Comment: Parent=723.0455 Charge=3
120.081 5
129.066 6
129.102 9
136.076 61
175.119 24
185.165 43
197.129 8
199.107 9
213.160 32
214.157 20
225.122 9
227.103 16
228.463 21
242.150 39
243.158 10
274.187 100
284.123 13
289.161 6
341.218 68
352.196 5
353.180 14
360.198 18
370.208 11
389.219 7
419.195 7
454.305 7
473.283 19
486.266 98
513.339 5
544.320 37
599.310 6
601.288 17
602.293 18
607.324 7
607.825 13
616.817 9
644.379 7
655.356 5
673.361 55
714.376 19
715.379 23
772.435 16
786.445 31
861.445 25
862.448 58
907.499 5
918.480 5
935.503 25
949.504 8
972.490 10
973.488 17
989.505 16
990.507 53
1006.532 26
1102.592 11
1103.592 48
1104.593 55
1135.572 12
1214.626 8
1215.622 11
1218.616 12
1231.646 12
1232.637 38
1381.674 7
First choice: KLGLTMQYPEGYLEALANR (confidence 0.99)
Modified residues: none
Molecular formula: C97H155N25O29S
Monoisotopic mass: 2166.1143 Da
Explained intensity: 30%
Backbone bonds with an ion: 14 of 18
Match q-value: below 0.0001
Taxon: Homo sapiens
Neutral mass: 2166.115 Da
Order not fixed by the main ion series: K1-T5
Interpreted peaks: imm(Y) (136.076), y6 (673.361), y5 (544.320), y7 (786.445), y9 (1006.532), b8 (935.503), y1 (175.119), y4 (473.283), y3 (360.198), b7 (772.435), y9-17 (989.505), int(PEG) (284.123), y10 (1135.572), b11 (1218.616), int(ALAN) (370.208), y11(2+) (616.817), y8 (949.504), b12 (1381.674), b6 (644.379), y2 (289.161), b8-17 (918.480), y6-18 (655.356), b5 (513.339)

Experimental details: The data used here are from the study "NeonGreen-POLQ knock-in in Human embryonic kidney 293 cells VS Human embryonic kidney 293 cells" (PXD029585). The sample was sourced from Homo sapiens. Sample conditions: strain: HEK-293T; material: nuclear extract; extract: mNeonGreen-Trap immunoprecipitation. Proteolysis was carried out with trypsin. The mass spectrometer used was Orbitrap Exploris 480, with HCD as the fragmentation method.